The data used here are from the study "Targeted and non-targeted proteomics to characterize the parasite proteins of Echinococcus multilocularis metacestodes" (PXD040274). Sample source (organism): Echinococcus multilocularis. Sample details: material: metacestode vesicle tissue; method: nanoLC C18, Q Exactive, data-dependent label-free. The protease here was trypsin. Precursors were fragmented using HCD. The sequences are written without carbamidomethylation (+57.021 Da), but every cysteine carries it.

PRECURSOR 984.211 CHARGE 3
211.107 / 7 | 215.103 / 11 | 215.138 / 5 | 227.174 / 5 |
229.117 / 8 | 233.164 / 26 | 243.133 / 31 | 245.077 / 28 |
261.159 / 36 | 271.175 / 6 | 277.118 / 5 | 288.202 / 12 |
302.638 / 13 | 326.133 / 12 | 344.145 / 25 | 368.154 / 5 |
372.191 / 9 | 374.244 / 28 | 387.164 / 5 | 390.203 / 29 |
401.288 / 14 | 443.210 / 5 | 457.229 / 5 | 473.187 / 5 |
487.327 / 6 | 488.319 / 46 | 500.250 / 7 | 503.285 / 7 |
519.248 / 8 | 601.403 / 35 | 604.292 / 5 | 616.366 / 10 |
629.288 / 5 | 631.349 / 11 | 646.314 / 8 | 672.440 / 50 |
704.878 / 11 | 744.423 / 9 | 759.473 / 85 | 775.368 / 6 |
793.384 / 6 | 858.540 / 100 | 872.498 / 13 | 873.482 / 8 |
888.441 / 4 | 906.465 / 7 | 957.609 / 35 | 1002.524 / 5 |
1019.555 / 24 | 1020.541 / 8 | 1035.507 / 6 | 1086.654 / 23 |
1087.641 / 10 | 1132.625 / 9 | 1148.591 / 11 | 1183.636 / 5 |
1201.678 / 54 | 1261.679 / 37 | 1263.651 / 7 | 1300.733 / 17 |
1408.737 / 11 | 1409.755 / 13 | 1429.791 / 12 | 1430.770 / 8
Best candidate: FLLLEQQFLEFLEVDEVVSALSLLR, very strong
PTMs: none | Calculated monoisotopic mass: 2949.6103 Da | Cleavages seen: 21 of 24 | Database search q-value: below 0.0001 | From protein: WD repeat containing protein 26 (EmuJ_000465000, A0A068Y2V9) | Location: 109-133 | Stretches of unproven order: F1-L2, Q7-F8, L24-R25
Peak labels:
288.202 → y2
401.288 → y3
488.319 → y4
601.403 → y5
672.440 → y6
759.473 → y7
858.540 → y8
957.609 → y9
1086.654 → y10
1201.678 → y11
1300.733 → y12
1429.791 → y13
261.159 → b2
374.244 → b3
487.327 → b4
616.366 → b5
744.423 → b6
1019.555 → b8
1132.625 → b9
1261.679 → b10
1408.737 → b11
271.175 → y2-17
1002.524 → b8-17
233.164 → a2
211.107 → int. EV-18
215.103 → int. VD
215.138 → int. LE-28
227.174 → int. LL
229.117 → int. EV
243.133 → int. LE
245.077 → int. DE
277.118 → int. EF
326.133 → int. EVD-18
344.145 → int. EVD
372.191 → int. FLE-18
390.203 → int. FLE
443.210 → int. VDEV
457.229 → int. LEVD
473.187 → int. EVDE
503.285 → int. LEFL
519.248 → int. EFLE